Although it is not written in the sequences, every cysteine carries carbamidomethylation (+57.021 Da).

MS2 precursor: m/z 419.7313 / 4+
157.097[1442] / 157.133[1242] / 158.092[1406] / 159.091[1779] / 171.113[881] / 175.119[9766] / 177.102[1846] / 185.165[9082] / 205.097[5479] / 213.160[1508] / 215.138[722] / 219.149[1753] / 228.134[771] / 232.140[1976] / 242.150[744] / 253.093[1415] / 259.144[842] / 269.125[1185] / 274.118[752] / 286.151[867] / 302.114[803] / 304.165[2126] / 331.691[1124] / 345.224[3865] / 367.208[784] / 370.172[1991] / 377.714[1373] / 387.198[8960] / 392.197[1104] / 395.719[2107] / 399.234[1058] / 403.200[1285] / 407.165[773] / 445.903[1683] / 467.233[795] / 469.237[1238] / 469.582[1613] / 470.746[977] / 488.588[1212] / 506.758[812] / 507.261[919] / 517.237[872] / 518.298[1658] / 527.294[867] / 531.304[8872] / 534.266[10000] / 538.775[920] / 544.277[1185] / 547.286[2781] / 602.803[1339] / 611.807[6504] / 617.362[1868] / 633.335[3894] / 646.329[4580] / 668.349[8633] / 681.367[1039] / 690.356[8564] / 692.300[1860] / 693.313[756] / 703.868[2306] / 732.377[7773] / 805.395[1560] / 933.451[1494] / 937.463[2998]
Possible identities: {"LVGALERPGHDWIGR": "99%"}
Modifications: none | Chemical formula: C75H118N24O20 | Precursor error: +0.4 ppm | Explained intensity: 56% | Bonds covered: 12 of 14 | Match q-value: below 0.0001 | Protein match: 4-hydroxy-tetrahydrodipicolinate reductase (dapB, Q5LLT7) | Protein's organism: Ruegeria pomeroyi | Measured neutral mass: 1674.896 Da | Order not shown by the fragments: L1-V2, P8-G9
Explained peaks: VG internal (157.097), y1-NH3 (158.092), W immonium (159.091), IG internal (171.113), y1 (175.119), a2 (185.165), b2 (213.160), VGA internal (228.134), y2 (232.140), GAL internal (242.150), HD internal (253.093), DW-CO internal (274.118), ER internal (286.151), DW internal (302.114), y3 (345.224), y6²⁺ (392.197), LER internal (399.234), PGHD internal (407.165), y11³⁺ (445.903), y8²⁺ (469.237), y12³⁺ (469.582), y13³⁺ (488.588), y4 (531.304), y9-NH3²⁺ (538.775), y9²⁺ (547.286), y10-H2O²⁺ (602.803), y10²⁺ (611.807), y5 (646.329), y11²⁺ (668.349), y12²⁺ (703.868), y13²⁺ (732.377), y8 (937.463)

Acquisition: Species in the dataset: Alteromonas macleodii and Ruegeria pomeroyi DSS-3. Sample conditions: strain: DSS-3; material: cells; medium: glucose + acetate. Peptides were produced with trypsin as the protease. The mass spectrometer used for acquisition was Orbitrap Fusion.